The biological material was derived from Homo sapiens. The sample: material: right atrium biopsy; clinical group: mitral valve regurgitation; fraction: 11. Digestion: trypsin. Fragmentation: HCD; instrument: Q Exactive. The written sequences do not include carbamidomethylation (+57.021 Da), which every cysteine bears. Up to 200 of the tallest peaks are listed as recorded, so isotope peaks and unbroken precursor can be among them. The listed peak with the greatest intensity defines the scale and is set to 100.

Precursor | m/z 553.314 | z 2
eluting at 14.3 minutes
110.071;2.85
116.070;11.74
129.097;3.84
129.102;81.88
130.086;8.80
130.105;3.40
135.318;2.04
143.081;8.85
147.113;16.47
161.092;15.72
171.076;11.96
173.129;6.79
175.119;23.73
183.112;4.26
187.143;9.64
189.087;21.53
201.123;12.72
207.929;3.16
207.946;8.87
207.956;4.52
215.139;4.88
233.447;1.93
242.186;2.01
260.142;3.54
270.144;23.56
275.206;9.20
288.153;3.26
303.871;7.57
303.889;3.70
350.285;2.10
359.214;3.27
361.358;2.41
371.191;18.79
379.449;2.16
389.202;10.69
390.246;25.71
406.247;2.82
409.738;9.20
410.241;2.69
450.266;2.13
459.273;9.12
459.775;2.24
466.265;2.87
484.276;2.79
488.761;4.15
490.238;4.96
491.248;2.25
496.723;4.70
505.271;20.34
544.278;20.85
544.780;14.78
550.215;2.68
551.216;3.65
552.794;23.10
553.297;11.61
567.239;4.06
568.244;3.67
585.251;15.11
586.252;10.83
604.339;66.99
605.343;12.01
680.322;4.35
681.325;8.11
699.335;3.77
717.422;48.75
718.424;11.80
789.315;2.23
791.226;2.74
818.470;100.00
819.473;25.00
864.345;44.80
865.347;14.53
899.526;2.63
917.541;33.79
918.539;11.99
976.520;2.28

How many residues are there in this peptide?
A total of 10 residues.

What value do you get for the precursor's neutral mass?
First m/z − 1.00728, then × 2: 1104.613 Da.

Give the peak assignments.
a2 (161.092); b2-H2O (171.076); TV-CO internal (173.129); y1 (175.119); TV-H2O internal (183.112); TI-CO internal (187.143); b2 (189.087); TV internal (201.123); TI internal (215.139); b3-H2O (270.144); b3 (288.153); y6²⁺ (359.214); b4-H2O (371.191); b4 (389.202); y3 (390.246); y7²⁺ (409.738); y7²⁺ M+1 (410.241); y8-H2O²⁺ (450.266); y8²⁺ (459.273); y8²⁺ M+1 (459.775); b5-H2O (484.276); y4 (505.271); y5 (604.339); y5 M+1 (605.343); y6 (717.422); y6 M+1 (718.424); y7 (818.470); y7 M+1 (819.473); y8-H2O (899.526); y8 (917.541); y8 M+1 (918.539)

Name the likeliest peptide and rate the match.
STVTIVDSKR (99%)